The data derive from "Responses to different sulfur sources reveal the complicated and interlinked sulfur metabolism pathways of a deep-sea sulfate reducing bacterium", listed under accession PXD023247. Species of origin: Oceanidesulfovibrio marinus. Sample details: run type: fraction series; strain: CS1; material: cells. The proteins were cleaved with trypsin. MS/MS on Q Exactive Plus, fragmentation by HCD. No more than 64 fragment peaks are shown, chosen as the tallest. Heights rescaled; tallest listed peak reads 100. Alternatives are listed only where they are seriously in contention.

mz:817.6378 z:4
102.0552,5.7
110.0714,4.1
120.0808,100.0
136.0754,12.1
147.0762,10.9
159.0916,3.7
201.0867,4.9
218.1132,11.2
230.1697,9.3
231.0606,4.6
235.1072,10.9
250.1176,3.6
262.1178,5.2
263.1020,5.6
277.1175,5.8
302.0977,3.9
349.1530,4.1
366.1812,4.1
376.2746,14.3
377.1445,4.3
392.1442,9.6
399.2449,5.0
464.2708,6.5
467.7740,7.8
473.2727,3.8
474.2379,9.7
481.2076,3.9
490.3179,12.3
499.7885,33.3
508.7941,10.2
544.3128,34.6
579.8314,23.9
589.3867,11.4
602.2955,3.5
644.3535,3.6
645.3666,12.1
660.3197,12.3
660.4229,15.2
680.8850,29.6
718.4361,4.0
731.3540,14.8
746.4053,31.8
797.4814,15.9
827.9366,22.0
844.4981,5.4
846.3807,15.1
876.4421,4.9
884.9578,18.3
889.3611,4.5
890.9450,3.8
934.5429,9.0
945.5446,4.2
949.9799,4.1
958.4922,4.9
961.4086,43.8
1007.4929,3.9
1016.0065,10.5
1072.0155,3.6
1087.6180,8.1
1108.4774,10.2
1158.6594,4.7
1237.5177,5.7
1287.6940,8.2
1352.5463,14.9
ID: [+229.1629]-EDWADDFEDFNYMANQLHHAVNK[+229.1629]
Confidence: secure
Elemental formula: C140[13C]8H209N35[15N]2O45S
Calculated mass: 3266.5133 Da
Precursor mass error: +2.7 ppm
Backbone bonds with an ion: 19 of 22
Organism: Oceanidesulfovibrio marinus
Order not fixed by the main ion series: E1-D2, N15-L17
Interpreted peaks: 102.0552 (imm(E)); 110.0714 (imm(H)); 120.0808 (imm(F)); 136.0754 (imm(Y)); 159.0916 (imm(W)); 230.1697 (whole tag); 231.0606 (internal DD); 235.1072 (internal DF-CO); 262.1178 (internal FN); 263.1020 (internal DF); 277.1175 (internal FE); 302.0977 (internal ADD); 376.2746 (y1+); 377.1445 (internal DFN); 392.1442 (internal DFE); 399.2449 (y5++); 467.7740 (y6++); 474.2379 (b2+); 490.3179 (y2+); 579.8314 (y8-NH3++); 589.3867 (y3+); 645.3666 (y9++); 660.3197 (b3+); 660.4229 (y4+); 680.8850 (y10++); 731.3540 (b4+); 746.4053 (y11++); 797.4814 (y5+); 827.9366 (y12++); 846.3807 (b5+); 876.4421 (y13-NH3++); 884.9578 (y13++); 934.5429 (y6+); 949.9799 (y14-NH3++); 958.4922 (y14++); 961.4086 (b6+); 1007.4929 (y15-NH3++); 1016.0065 (y15++); 1072.0155 (y16-NH3++); 1108.4774 (b7+); 1158.6594 (y8-NH3+); 1237.5177 (b8+); 1352.5463 (b9+)